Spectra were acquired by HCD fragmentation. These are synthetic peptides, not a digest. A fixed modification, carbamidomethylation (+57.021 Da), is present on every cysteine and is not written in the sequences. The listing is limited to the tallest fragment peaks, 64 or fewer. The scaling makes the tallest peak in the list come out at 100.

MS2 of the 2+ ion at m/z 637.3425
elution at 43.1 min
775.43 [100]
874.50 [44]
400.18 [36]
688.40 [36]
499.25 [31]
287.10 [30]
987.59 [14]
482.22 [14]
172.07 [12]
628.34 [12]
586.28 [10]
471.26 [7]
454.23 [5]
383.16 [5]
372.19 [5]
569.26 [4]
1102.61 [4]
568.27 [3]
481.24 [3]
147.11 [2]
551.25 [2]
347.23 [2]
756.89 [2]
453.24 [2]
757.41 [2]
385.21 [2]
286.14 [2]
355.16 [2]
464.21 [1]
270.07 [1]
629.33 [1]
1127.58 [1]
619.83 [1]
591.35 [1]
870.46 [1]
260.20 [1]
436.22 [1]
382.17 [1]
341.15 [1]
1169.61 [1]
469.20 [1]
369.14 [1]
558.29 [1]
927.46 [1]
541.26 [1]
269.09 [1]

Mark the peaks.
{"147.11": "y1", "260.20": "y2", "347.23": "y3", "591.35": "y5", "688.40": "y6", "775.43": "y7", "874.50": "y8", "987.59": "y9", "1102.61": "y10", "172.07": "b2", "287.10": "b3", "400.18": "b4", "499.25": "b5", "586.28": "b6", "927.46": "b9", "1127.58": "b11", "269.09": "b3-18", "270.07": "b3-17", "382.17": "b4-18", "383.16": "b4-17", "481.24": "b5-18", "482.22": "b5-17", "568.27": "b6-18", "569.26": "b6-17", "372.19": "a4", "471.26": "a5", "558.29": "a6", "628.34": "precursor-18^2+", "286.14": "internal GDL", "385.21": "internal GDLV"}

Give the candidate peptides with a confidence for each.
NGDLVSPPFSLK, probability 0.99